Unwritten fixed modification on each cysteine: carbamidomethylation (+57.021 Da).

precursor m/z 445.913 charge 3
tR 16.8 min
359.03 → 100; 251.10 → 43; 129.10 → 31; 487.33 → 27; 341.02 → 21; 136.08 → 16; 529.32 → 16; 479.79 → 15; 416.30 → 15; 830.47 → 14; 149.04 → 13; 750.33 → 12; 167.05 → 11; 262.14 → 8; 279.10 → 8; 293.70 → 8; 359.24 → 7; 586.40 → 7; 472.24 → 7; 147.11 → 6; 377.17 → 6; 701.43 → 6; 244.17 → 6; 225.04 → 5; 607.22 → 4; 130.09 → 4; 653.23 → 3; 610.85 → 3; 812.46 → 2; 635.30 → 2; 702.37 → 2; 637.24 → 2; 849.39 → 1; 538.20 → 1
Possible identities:
- DYVKEDVAIRK (prob. 99%)
PTMs: none
Monoisotopic mass: 1334.7194 Da
Share of listed intensity explained: 57%
Bond coverage: 9 of 10
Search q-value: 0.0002
From protein: Small ribosomal subunit protein uS3 (rpsC, A0QSD7)
Residues: 30-40
Fragment annotation:
- 147.11: y(1)
- 416.30: y(3)
- 487.33: y(4)
- 244.17: y(4) 2+
- 586.40: y(5)
- 293.70: y(5) 2+
- 701.43: y(6)
- 830.47: y(7)
- 479.79: y(8) 2+
- 529.32: y(9) 2+
- 610.85: y(10) 2+
- 279.10: b(2)
- 635.30: b(5)
- 750.33: b(6)
- 849.39: b(7)
- 129.10: y(1)-H2O
- 130.09: y(1)-NH3
- 812.46: y(7)-H2O
- 251.10: a(2)
- 472.24: int VKED
- 136.08: immonium Y

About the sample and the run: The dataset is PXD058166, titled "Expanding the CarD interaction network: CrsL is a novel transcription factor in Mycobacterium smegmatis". Material from Mycolicibacterium smegmatis was analysed. Recorded for this sample: material: cells; genotype: CarD-FLAG; treatment: anhydrotetracycline induction; dose: 1 ng/mL anhydrotetracycline; time: stationary phase (24 h); medium: Middlebrook 7H9 with 0.2% glycerol and 0.05% Tween 80; extract: anti-FLAG immunoprecipitation eluate. Enzyme: trypsin. Recorded with HCD fragmentation (instrument: Orbitrap Fusion Lumos).